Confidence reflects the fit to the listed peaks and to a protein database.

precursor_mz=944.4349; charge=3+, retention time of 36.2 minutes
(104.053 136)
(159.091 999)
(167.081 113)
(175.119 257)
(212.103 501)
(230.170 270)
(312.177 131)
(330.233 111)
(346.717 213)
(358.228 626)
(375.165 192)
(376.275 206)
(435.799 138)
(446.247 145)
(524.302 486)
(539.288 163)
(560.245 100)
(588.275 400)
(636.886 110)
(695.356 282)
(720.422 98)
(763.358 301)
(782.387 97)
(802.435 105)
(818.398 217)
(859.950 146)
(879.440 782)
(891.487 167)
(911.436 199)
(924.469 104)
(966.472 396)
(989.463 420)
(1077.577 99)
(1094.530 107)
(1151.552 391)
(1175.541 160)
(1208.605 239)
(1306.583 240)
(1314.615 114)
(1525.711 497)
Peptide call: [TMT6plex]-QPS[Phospho]PVGNWMPNYGQSPSPNTAHR
Match confidence: secure
Modified residues: a TMT 6/10/11-plex tag on the N-terminus and phosphorylation on S3
Molecular formula: C117[13C]4H181N35[15N]O39PS
Calculated mass: 2830.2850 Da
Mass error: -0.7 ppm
Matched intensity: 80%
Cleavages seen: 14 of 22
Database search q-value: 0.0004
Order not fixed by the main ion series: P2-V5, G6-N7, P10-N11, P18-A21
Peak annotations:
y1: 175.119
y2: 312.177
y6: 695.356
y7: 782.387
y8: 879.440
y9: 966.472
y10: 1094.530
y11: 1151.552
y12: 1314.615
y14: 1525.711
y14^2+: 763.358
b1: 358.228
b5: 818.398
b7: 989.463
b8: 1175.541
b9: 1306.583
b3-98: 524.302
b5-98: 720.422
b7-98: 891.487
b9-98: 1208.605
a1: 330.233
PN internal: 212.103
PNY internal: 375.165
PNYGQ internal: 560.245
imm. M: 104.053
imm. W: 159.091
intact tag: 230.170

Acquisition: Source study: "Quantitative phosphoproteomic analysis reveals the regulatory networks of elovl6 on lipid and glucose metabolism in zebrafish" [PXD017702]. Organism(s): Danio rerio. Recorded for this sample: material: liver; extract: IMAC phosphopeptide enrichment; tmt mix: wild type and elovl6 knockout livers. The protein sample was treated with trypsin for digestion. Spectra were acquired by HCD fragmentation; the instrument was Q Exactive Plus.